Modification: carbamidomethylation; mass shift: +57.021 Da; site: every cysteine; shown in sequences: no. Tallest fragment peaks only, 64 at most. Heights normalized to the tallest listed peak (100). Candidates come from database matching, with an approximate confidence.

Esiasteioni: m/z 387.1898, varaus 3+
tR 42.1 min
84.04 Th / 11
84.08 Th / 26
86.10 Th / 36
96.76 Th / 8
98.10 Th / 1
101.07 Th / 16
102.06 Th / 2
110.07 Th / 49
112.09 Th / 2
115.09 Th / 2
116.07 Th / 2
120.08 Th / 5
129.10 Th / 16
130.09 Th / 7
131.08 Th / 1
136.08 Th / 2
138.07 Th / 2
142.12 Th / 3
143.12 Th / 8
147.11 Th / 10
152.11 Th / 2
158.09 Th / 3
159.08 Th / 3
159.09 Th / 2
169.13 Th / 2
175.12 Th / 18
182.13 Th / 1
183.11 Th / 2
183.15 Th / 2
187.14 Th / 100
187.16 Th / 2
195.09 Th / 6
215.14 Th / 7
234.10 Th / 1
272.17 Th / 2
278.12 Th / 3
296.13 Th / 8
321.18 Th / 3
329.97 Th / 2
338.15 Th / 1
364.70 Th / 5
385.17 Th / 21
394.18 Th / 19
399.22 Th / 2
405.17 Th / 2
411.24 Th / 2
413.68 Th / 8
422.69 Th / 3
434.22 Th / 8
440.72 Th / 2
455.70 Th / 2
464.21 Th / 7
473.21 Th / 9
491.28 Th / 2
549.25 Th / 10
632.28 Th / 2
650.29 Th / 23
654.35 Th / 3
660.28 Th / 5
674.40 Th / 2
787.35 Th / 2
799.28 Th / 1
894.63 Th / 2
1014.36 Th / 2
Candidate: TLTGHTDCVR
ID confidence: 0.99
Mods: only the fixed ones; Molecular formula: C46H78N16O17S; Calculated monoisotopic mass: 1158.5452 Da; Intensity explained: 67%; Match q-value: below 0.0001; Protein match: Phospholipase A-2-activating protein (TRIADDRAFT_21530, B3RNS1); Residues: 128-137; Order taken from the database: T1-L2, C8-V9
Labelled peaks: {"immonium L/I": 86.10, "immonium H": 110.07, "immonium R-NH3": 112.09, "int. TG-CO": 131.08, "y1-NH3": 158.09, "int. TG": 159.08, "y1": 175.12, "a2": 187.14, "int. GH": 195.09, "b2": 215.14, "int. TGH-H2O": 278.12, "int. TGH": 296.13, "y6-H2O++": 385.17, "y6++": 394.18, "y7-H2O++": 413.68, "y7++": 422.69, "y3": 434.22, "y8-H2O++": 464.21, "y8++": 473.21, "y4": 549.25, "y5-H2O": 632.28, "y5": 650.29, "y6": 787.35}

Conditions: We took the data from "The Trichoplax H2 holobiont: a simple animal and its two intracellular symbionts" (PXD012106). Sample from Trichoplax sp. H2. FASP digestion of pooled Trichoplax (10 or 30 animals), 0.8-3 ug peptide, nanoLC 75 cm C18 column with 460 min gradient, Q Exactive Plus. Experimental condition: material: whole animals. The sample was digested using trypsin. Method used for fragmentation: HCD.